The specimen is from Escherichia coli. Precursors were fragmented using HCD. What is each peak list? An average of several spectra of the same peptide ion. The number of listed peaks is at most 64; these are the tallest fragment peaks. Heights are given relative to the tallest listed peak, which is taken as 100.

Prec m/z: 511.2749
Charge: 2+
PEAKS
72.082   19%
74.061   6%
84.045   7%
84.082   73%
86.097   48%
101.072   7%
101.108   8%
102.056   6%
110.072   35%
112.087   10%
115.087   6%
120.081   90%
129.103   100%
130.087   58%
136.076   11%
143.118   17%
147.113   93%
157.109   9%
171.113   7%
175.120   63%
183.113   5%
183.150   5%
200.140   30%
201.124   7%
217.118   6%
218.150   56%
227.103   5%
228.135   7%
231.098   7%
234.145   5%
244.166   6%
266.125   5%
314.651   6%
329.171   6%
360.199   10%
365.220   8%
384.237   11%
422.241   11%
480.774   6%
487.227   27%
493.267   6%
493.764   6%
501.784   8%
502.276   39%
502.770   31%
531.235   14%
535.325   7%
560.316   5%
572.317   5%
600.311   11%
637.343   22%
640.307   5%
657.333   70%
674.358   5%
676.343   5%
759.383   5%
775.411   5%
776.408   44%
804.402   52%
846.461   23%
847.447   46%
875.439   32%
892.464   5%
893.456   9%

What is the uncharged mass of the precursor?
Result 1020.535 Da; calc: (m/z − 1.00728) × 2.

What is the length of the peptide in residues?
It has 9 residues.

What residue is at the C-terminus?
K (lysine).

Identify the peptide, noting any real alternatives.
RNSEIGFAK
Certainty: very strong

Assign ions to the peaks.
129.10 (y_1-H2O), 147.11 (y_1), 120.08 (imm. F), 84.08 (imm. K-NH3), 657.33 (b_6), 130.09 (y_1-NH3), 218.15 (y_2), 804.40 (b_7), 86.10 (imm. L/I), 847.45 (a_8), 776.41 (a_7), 502.28 (parent-H2O 2+), 875.44 (b_8), 502.77 (parent-H2O 2+ isotope), 200.14 (y_2-H2O), 487.23 (b_4), 143.12 (internal IG-CO), 422.24 (y_4), 600.31 (b_5), 112.09 (imm. R-NH3), 365.22 (y_3), 101.11 (imm. K), 201.12 (y_2-NH3), 171.11 (internal IG), 84.05 (imm. E-H2O), 535.33 (y_5), 102.06 (imm. E), 329.17 (b_6 2+), 640.31 (b_6-NH3), 572.32 (a_5)

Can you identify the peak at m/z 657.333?
m/z 657.333 is b_6: the first 6 residues (RNSEIG), charge 1+.

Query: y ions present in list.
y1, y2, y3, y4 and y5.

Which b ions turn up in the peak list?
b4, b5, b6, b7 and b8.